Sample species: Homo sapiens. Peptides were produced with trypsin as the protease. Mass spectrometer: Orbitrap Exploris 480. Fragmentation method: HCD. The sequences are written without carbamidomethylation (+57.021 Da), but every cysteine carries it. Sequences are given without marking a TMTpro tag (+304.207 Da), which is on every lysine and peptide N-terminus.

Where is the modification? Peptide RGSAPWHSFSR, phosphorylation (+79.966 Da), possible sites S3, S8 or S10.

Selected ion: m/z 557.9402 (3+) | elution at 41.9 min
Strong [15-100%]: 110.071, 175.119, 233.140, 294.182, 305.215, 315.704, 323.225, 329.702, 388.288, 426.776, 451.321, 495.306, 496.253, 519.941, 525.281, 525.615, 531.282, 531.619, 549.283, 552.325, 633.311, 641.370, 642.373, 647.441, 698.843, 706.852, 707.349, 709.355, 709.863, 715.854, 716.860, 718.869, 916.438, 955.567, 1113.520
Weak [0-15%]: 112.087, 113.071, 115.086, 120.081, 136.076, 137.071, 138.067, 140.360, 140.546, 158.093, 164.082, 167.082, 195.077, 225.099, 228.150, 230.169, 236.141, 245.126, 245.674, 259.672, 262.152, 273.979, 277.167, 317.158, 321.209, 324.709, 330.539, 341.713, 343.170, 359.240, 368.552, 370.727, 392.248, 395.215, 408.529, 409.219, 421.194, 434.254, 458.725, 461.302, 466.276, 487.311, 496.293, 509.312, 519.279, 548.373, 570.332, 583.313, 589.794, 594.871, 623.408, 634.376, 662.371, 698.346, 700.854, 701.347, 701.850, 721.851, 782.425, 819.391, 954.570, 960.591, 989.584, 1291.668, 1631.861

On the basis of y4+ at 496.253, y5+ at 633.311 and y7+ at 916.438, the site that fits is S3, not S8. Looking at y4+ at 496.253, y5+ at 633.311 and y7+ at 916.438, the match is with S3, not with S10. With the modification at S3, the peptide reads RGS[Phospho]APWHSFSR.

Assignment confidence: near certain
Peak annotations:
110.07  imm H
112.09  imm R-NH3
120.08  imm F
158.09  y1-NH3+
175.12  y1+
245.13  y2-NH3+
259.67  b2++
262.15  y2+
294.18  b3-H3PO4++
305.22  whole tag
317.16  y5++
329.70  b4-H3PO4++
343.17  b3++
409.22  y3+
458.73  y7++
496.25  y4+
525.28  prec-H3PO4+++
525.62  prec-H3PO4+++ iso1
583.31  b8-H3PO4++
633.31  y5+
819.39  y6+
916.44  y7+
1113.52  y10-H3PO4+